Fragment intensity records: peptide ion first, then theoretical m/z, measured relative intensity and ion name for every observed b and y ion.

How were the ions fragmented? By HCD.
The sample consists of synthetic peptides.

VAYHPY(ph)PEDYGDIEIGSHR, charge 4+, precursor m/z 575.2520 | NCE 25
  171.113 23 <b2>
  175.119 6 <y1>
  228.619 5 <y4++>
  285.161 22 <y5++>
  349.683 14 <y6++>
  399.210 15 <y3>
  406.162 16 <b6++>
  406.225 23 <y7++>
  456.231 100 <y4>
  492.249 14 <y9++>
  496.564 22 <y13+++>
  568.288 4 <b5>
  569.315 73 <y5>
  576.724 13 <b9++>
  631.294 4 <y11++>
  655.611 5 <y16+++>
  695.815 6 <y12++>
  698.358 47 <y6>
  709.965 41 <y17+++>
  733.644 74 <y18+++>
  800.821 5 <b13++>
  811.317 26 <b6>
  865.343 13 <b14++>
  865.857 7 <y14++>
  914.383 34 <y15++>
  983.490 6 <y9>
  1487.552 4 <b12>

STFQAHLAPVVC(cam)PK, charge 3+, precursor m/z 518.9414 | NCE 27
  189.087 23 <b2>
  244.166 8 <y2>
  336.659 1 <b6++>
  350.197 28 <y6++>
  385.715 1 <y7++>
  393.201 2 <b7++>
  404.196 5 <y3>
  428.719 2 <b8++>
  477.246 1 <b9++>
  503.265 9 <y4>
  510.787 8 <y9++>
  546.305 10 <y10++>
  602.333 9 <y5>
  610.334 12 <y11++>
  672.310 3 <b6>
  683.869 100 <y12++>
  699.386 42 <y6>
  734.392 8 <y13++>
  770.423 11 <y7>
  785.394 3 <b7>
  856.431 6 <b8>
  883.507 5 <y8>
  1020.566 2 <y9>
  1091.603 2 <y10>

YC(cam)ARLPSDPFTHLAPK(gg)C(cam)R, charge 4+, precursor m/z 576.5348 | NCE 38
  175.119 9 <y1>
  276.123 4 <b4++>
  324.101 7 <b2>
  335.150 5 <y2>
  337.674 12 <y4++>
  373.192 1 <y5++>
  482.221 4 <b8++>
  498.264 13 <y7++>
  530.748 3 <b9++>
  548.788 4 <y8++>
  551.240 14 <b4>
  576.284 3 <b15+++>
  577.287 7 <y3>
  622.322 7 <y9++>
  654.806 2 <b11++>
  660.679 2 <y16+++>
  664.324 8 <b5>
  670.848 19 <y10++>
  674.340 100 <y4>
  710.340 1 <b17+++>
  714.023 2 <y17+++>
  728.362 11 <y11++>
  745.377 96 <y5>
  820.404 3 <y13++>
  858.461 58 <y6>
  963.435 21 <b8>
  995.520 20 <y7>
  1096.568 10 <y8>
  1243.636 1 <y9>
  1308.604 2 <b11>

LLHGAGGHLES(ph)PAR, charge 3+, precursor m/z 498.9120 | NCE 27
  175.119 17 <y1>
  227.175 14 <b2>
  343.209 58 <y3>
  364.234 42 <b3>
  372.201 33 <b8++>
  376.671 8 <y6++>
  428.743 11 <b9++>
  445.200 6 <y7++>
  502.221 11 <y9++>
  510.207 8 <y4>
  537.740 14 <y10++>
  566.251 100 <y11++>
  606.336 6 <b7>
  634.780 81 <y12++>
  639.250 14 <y5>
  691.322 11 <y13++>
  743.395 14 <b8>
  752.334 17 <y6>

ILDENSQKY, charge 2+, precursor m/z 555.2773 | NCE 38
  182.081 27 <y1>
  227.175 44 <b2>
  310.176 83 <y2>
  342.202 14 <b3>
  438.235 13 <y3>
  525.267 24 <y4>
  639.310 25 <y5>
  768.352 28 <y6>
  883.379 100 <y7>
  996.463 61 <y8>

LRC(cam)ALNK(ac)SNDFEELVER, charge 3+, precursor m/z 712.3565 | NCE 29
  175.119 42 <y1>
  304.162 37 <y2>
  403.230 50 <y3>
  449.750 76 <b7++>
  501.260 26 <b4>
  516.314 54 <y4>
  607.801 30 <b10++>
  614.344 72 <b5>
  645.357 86 <y5>
  728.387 49 <b6>
  774.399 100 <y6>
  898.493 38 <b7>
  921.468 71 <y7>
  985.525 12 <b8>
  1036.495 56 <y8>
  1150.537 46 <y9>
  1214.595 26 <b10>
  1237.570 61 <y10>

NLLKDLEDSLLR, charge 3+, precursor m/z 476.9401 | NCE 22
  175.119 2 <y1>
  201.147 3 <y3++>
  228.134 18 <b2>
  244.663 3 <y4++>
  288.203 11 <y2>
  302.177 5 <y5++>
  341.218 3 <b3>
  401.287 8 <y3>
  413.737 4 <b7++>
  488.319 13 <y4>
  514.767 1 <b9++>
  544.801 15 <y9++>
  584.340 1 <b5>
  601.343 100 <y10++>
  603.346 26 <y5>
  657.885 8 <y11++>
  697.424 3 <b6>
  732.389 3 <y6>
  826.467 2 <b7>
  845.473 1 <y7>
  941.494 2 <b8>
  960.500 5 <y8>

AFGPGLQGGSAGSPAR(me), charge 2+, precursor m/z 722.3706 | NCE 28
  189.135 3 <y1>
  219.113 3 <b2>
  276.134 4 <b3>
  357.224 10 <y3>
  430.208 4 <b5>
  444.257 6 <y4>
  451.228 2 <y10++>
  501.278 13 <y5>
  507.770 1 <y11++>
  543.293 20 <b6>
  572.315 10 <y6>
  584.807 94 <y13++>
  613.318 100 <y14++>
  659.347 12 <y7>
  671.351 10 <b7>
  686.852 8 <y15++>
  716.369 20 <y8>
  728.373 1 <b8>
  773.390 94 <y9>
  901.449 67 <y10>
  943.463 1 <b11>
  1014.533 12 <y11>
  1071.554 9 <y12>
  1168.607 6 <y13>
  1225.628 7 <y14>

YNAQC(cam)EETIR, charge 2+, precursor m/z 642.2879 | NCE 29
  175.119 23 <y1>
  278.114 93 <b2>
  288.203 16 <y2>
  349.151 39 <b3>
  389.251 21 <y3>
  468.216 5 <y7++>
  477.209 4 <b4>
  503.735 12 <y8++>
  518.293 22 <y4>
  647.336 20 <y5>
  807.367 87 <y6>
  935.425 52 <y7>
  1006.462 100 <y8>
  1120.505 16 <y9>

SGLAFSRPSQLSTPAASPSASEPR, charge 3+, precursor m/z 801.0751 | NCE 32
  145.061 2 <b2>
  175.119 2 <y1>
  258.145 31 <b3>
  272.172 37 <y2>
  329.182 15 <b4>
  360.195 2 <b7++>
  372.188 13 <y7++>
  401.214 2 <y3>
  415.704 3 <y8++>
  476.250 4 <b5>
  488.246 5 <y4>
  516.267 8 <b10++>
  535.267 33 <y11++>
  559.283 4 <y5>
  563.282 1 <b6>
  572.809 5 <b11++>
  585.791 4 <y12++>
  616.325 3 <b12++>
  646.315 11 <y6>
  666.849 1 <b13++>
  719.383 16 <b7>
  743.368 85 <y7>
  816.436 4 <b8>
  830.400 42 <y8>
  901.437 40 <y9>
  903.468 8 <b9>
  919.971 2 <y18++>
  957.489 2 <b20++>
  963.487 6 <y19++>
  972.474 20 <y10>
  1031.527 18 <b10>
  1037.022 11 <y20++>
  1069.527 100 <y11>
  1072.540 7 <y21++>
  1144.611 15 <b11>
  1170.575 7 <y12>
  1231.643 11 <b12>
  1257.607 7 <y13>
  1332.691 30 <b13>
  1370.691 1 <y14>
  1571.818 1 <b16>
  1658.850 2 <b17>